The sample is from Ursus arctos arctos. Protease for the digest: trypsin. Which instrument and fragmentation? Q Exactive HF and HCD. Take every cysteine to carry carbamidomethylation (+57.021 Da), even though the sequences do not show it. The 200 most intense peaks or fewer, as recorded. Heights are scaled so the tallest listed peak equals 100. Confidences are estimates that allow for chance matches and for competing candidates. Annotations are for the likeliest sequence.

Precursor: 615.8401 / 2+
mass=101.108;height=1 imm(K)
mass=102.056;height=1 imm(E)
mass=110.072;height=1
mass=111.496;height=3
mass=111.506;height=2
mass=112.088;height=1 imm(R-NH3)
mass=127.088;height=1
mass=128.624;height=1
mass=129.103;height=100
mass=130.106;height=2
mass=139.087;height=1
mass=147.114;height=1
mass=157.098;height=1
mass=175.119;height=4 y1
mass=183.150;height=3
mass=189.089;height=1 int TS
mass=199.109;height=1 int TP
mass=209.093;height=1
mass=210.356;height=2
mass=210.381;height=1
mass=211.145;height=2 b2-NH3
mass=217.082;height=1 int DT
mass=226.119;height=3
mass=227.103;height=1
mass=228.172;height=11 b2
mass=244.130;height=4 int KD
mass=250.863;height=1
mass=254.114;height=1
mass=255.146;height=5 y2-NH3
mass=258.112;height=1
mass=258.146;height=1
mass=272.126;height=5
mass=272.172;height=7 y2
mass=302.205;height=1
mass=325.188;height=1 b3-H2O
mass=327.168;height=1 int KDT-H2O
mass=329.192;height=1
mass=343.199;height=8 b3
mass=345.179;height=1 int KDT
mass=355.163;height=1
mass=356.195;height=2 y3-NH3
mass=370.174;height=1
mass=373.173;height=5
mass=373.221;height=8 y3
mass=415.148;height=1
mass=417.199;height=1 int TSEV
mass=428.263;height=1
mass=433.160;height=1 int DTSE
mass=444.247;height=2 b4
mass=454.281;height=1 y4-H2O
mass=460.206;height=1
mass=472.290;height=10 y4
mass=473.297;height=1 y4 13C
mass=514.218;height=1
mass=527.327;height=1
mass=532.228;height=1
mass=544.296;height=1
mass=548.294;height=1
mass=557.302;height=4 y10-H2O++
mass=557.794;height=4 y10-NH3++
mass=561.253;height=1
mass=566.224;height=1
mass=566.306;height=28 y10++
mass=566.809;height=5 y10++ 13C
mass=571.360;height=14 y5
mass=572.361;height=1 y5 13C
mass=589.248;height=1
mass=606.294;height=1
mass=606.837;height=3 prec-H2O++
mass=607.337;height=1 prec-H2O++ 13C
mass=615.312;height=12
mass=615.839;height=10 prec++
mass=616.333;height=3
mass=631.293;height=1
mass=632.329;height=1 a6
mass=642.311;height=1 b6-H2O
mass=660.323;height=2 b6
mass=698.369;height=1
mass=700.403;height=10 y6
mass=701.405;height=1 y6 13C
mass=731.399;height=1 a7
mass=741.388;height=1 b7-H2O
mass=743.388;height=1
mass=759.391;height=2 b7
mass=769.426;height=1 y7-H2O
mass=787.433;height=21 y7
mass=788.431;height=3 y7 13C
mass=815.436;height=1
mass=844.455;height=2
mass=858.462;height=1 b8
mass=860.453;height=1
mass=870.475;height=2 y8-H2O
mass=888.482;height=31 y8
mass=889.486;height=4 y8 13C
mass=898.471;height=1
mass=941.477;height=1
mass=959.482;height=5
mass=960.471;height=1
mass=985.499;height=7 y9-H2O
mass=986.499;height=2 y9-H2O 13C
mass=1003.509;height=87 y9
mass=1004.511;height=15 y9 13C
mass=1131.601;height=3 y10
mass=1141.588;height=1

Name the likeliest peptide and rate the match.
VKDTSEVVTPR
Reliability: high, 99%

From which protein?
Complement factor B (CFB, A0A452SH51, Ursus americanus), residues 673 to 683; number of other genes with the same peptide: 1.